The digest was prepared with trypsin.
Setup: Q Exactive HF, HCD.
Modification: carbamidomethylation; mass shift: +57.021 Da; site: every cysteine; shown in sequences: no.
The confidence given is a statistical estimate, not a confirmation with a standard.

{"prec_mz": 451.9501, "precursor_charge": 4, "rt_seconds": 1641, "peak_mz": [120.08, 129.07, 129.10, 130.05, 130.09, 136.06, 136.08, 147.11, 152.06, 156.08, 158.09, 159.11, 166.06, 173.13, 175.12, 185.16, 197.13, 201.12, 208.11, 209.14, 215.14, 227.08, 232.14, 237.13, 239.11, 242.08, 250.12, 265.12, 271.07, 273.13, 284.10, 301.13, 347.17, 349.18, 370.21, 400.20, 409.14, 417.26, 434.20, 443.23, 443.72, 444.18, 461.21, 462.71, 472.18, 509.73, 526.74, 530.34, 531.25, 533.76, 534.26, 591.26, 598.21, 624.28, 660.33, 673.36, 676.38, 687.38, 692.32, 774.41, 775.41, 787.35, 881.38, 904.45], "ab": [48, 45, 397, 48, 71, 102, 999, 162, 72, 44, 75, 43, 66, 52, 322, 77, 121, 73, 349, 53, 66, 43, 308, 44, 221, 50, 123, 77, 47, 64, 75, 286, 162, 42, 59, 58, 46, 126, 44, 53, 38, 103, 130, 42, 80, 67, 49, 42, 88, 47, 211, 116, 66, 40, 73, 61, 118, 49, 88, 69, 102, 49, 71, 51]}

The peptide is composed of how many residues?
Peptide length = 14 residues.

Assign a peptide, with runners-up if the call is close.
YHVSYHHQEYNDGR (prob. 99%)

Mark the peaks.
y1 = 175.12; y2 = 232.14; y3 = 347.17; y4 = 461.21; y7 = 881.38; b2 = 301.13; b3 = 400.20; b6 = 787.35; b7²⁺ = 462.71; b8²⁺ = 526.74; b9²⁺ = 591.26; y1-NH3 = 158.09; y4-NH3 = 444.18; a2 = 273.13; HV-CO internal = 209.14; HV internal = 237.13; imm Y = 136.08

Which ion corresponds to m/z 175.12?
Identity of m/z 175.12: y1 - the last residue (R), charge 1+.

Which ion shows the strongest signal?
The peak at m/z 136.08 is imm Y: the immonium ion of tyrosine.

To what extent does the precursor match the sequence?
Since the calculated m/z is 451.9501, the error works out to 0.0 ppm.